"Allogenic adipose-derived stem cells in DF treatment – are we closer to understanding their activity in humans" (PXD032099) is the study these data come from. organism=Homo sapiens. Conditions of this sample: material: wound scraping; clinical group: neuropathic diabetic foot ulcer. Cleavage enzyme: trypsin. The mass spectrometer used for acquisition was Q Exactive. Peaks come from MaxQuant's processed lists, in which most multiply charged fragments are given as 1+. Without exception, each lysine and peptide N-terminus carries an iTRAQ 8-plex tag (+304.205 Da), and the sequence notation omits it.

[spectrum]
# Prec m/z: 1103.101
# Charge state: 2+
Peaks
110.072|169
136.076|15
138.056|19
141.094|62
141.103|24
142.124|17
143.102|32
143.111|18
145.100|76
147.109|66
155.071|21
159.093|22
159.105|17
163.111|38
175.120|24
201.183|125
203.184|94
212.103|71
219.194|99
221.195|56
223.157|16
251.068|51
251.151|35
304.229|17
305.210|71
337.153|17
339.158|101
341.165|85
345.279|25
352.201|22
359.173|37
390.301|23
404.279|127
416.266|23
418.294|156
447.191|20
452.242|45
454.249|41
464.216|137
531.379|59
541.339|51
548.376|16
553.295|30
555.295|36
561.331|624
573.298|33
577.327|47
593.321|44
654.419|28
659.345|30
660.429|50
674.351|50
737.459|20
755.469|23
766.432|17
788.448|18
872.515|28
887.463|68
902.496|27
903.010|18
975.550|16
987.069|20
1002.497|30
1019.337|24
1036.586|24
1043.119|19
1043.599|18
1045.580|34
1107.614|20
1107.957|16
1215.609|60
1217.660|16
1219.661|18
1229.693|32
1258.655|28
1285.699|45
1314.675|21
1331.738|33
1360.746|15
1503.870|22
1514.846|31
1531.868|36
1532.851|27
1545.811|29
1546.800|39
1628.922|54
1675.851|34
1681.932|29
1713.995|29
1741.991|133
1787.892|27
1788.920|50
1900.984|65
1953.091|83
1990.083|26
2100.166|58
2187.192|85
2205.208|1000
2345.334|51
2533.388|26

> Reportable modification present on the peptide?
No modification to report.

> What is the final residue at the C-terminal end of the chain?
Serine, S.

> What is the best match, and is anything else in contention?
LLEGEESRISLPLPNFS
Assignment confidence: confident, 99%

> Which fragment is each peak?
{"464.216": "y4", "674.351": "y6", "1545.811": "y14", "1787.892": "y16", "418.294": "b1", "531.379": "b2", "660.429": "b3", "1331.738": "b9", "1531.868": "b11", "766.432": "b11²⁺", "1628.922": "b12", "1741.991": "b13", "1953.091": "b15", "2100.166": "b16", "447.191": "y4-NH3", "1514.846": "b11-NH3", "390.301": "a1", "1503.870": "a11", "1713.995": "a13", "2205.208": "precursor", "305.210": "cleaved tag"}

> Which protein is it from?
Vimentin (VIM, P08670), residues 403 to 419.

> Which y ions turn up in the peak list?
y4, y6, y14 and y16.

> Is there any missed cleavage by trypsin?
1 missed: after R8.

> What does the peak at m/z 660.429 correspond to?
m/z 660.429 represents b3, namely the first 3 residues (LLE), charge 1+.